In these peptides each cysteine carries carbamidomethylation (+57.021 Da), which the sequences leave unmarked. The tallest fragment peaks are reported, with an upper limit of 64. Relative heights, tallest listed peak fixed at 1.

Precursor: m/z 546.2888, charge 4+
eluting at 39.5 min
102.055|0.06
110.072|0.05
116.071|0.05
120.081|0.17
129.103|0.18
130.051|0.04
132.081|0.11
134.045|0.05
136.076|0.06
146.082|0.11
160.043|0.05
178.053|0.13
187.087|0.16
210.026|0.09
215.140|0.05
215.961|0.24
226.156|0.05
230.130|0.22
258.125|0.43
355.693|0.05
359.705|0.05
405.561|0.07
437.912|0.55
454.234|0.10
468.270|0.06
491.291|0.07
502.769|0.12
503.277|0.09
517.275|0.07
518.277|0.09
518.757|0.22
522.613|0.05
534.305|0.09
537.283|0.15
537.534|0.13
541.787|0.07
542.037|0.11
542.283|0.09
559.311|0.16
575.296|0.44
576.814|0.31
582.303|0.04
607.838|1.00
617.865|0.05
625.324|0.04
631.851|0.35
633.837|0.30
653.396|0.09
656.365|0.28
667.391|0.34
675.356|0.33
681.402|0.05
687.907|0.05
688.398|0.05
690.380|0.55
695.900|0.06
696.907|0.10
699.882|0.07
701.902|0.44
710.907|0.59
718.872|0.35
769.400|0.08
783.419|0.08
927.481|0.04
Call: LRKCSTSSLLEACTFRRP
Estimated confidence: 90%
Molecular formula: C91H156N30O28S2
Calculated mass: 2181.1147 Da
Error: +5.2 ppm
Cleavages seen: 8 of 17
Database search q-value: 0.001
From protein: Serotransferrin (TF, P02787)
Protein's organism: Homo sapiens
Measured neutral mass: 2181.126 Da
Stretches of unproven order: L1-C4, S8-L9, A12-R17
Assigned peaks: y9 2+ = 575.30; y12 2+ = 718.87; y11 2+ = 675.36; y8 2+ = 518.76; imm. F = 120.08; precursor-NH3 4+ = 542.04; y7 2+ = 454.23; y14 3+ = 542.28; y13 2+ = 769.40; precursor-H2O 4+ = 541.79; b9 2+ = 517.28; imm. E = 102.06; y1 = 116.07

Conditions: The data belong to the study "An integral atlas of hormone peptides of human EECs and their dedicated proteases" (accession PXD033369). The sample is from Homo sapiens. Lysates: urea lysis, methanol/chloroform peptide extraction; supernatants acidified. Reduction/alkylation, Oasis HLB SPE. Nano-LC C18 (Poroshell 50 cm), 95 min gradient, Orbitrap Exploris 480 DDA, stepped HCD. Sample details: genotype: wild type. Enzyme field: none; sample not digested. For these measurements the instrument was Orbitrap Exploris 480.